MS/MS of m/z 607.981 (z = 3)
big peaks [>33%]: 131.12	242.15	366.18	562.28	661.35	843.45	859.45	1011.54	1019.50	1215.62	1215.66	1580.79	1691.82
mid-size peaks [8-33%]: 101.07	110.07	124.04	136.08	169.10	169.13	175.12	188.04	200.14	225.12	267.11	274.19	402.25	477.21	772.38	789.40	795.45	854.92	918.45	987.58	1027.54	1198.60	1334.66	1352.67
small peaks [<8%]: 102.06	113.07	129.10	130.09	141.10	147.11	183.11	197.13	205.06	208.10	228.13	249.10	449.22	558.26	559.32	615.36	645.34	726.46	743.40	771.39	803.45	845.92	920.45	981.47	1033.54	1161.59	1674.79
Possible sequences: {"LQVEHPVTEQVC(cam)QVR": "99%"}
Calculated mass: 1820.9203 Da
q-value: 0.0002
Source protein: 3-methylcrotonyl-CoA carboxylase, putative (Tb08.10K10.840, Q57YQ4)
Protein's organism: Trypanosoma brucei
Stretches of unproven order: V3-E4, P6-V7
Fragment annotation: y1 at 175.12 | y2 at 274.19 | y3 at 402.25 | y4 at 562.28 | y5 at 661.35 | y6 at 789.40 | y7 at 918.45 | y8 at 1019.50 | y10 at 1215.62 | y11 at 1352.67 | y13 at 1580.79 | y14++ at 854.92 | b2 at 242.15 | b7 at 803.45 | b9 at 1033.54 | b10 at 1161.59 | y6-NH3 at 772.38 | y10-NH3 at 1198.60 | y11-H2O at 1334.66 | y14-NH3 at 1691.82 | y14-H2O++ at 845.92 | b2-NH3 at 225.12 | int. PV-CO at 169.13 | int. PV at 197.13 | int. QV-CO at 200.14 | int. QV at 228.13 | int. EH-H2O at 249.10 | int. EH at 267.11 | int. VEH at 366.18 | immonium Q at 101.07 | immonium E at 102.06 | immonium H at 110.07

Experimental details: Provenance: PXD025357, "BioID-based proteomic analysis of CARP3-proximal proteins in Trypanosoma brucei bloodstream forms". Source organism: Trypanosoma brucei. Experimental condition: material: cells; time: bloodstream form. Peptides were generated by digestion with trypsin. Which instrument? Q Exactive. Where isotope peaks gave a fragment's charge, it was converted to its singly charged m/z.